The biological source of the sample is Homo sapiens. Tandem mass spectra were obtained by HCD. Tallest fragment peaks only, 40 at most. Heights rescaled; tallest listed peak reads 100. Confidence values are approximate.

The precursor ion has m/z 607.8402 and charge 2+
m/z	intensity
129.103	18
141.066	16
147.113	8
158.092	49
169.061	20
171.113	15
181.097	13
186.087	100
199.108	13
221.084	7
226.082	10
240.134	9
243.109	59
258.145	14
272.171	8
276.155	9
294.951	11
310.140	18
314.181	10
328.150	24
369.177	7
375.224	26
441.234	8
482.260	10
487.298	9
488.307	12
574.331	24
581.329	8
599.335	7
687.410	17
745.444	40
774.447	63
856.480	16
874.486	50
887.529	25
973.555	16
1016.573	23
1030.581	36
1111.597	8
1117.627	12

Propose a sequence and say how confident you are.
PTEISLSSKPR
How sure: secure

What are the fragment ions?
158.092: y1-NH3
171.113: a2
181.097: b2-H2O
199.108: b2
272.171: y2
310.140: b3-H2O
328.150: b3
441.234: b4
487.298: y4
574.331: y5
687.410: y6
774.447: y7
887.529: y8
1016.573: y9
1117.627: y10

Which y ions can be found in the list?
y2, y4, y5, y6, y7, y8, y9 and y10.